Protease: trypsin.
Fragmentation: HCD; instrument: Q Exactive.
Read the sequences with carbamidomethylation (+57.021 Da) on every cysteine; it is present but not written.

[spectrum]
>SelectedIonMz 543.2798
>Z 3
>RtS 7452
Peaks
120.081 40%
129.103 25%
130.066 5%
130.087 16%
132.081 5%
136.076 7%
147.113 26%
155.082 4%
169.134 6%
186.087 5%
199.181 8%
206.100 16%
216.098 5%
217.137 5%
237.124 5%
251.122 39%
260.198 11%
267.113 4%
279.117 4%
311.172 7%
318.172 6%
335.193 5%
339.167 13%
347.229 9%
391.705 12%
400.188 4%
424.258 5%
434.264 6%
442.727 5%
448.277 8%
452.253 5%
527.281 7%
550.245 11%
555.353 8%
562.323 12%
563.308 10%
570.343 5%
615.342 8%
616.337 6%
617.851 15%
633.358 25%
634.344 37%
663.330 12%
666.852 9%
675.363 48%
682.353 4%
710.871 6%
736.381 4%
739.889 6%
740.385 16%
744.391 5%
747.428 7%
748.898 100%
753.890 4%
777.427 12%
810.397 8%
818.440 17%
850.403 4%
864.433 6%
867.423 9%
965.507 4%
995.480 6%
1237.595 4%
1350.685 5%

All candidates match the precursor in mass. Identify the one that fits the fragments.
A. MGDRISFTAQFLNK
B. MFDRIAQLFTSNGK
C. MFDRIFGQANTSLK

C (MFDRIFGQANTSLK).

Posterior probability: 0.99
Peak assignments: y1 +K = 147.113, y2 +L = 260.198, y3 +S = 347.229, y4 +T = 448.277, y5 +N = 562.323, y6 +A = 633.358, y8 +GQ = 818.440, y9 +F = 965.507, y11^2+ +RI = 617.851, y12^2+ +D = 675.363, y13^2+ +F = 748.898, b2 +MF = 279.117, b4 +DR = 550.245, b5 +I = 663.330, b6 +F = 810.397, b7 +G = 867.423, b8 +Q = 995.480, y1-18 = 129.103, y1-17 = 130.087, y6-18 = 615.342, y6-17 = 616.337, y7-17 = 744.391, y12-17^2+ = 666.852, y13-18^2+ = 739.889, y13-17^2+ = 740.385, b4-17^2+ = 267.113, a2 = 251.122, internal-GQ = 186.087, internal-NT = 216.098, immonium F = 120.081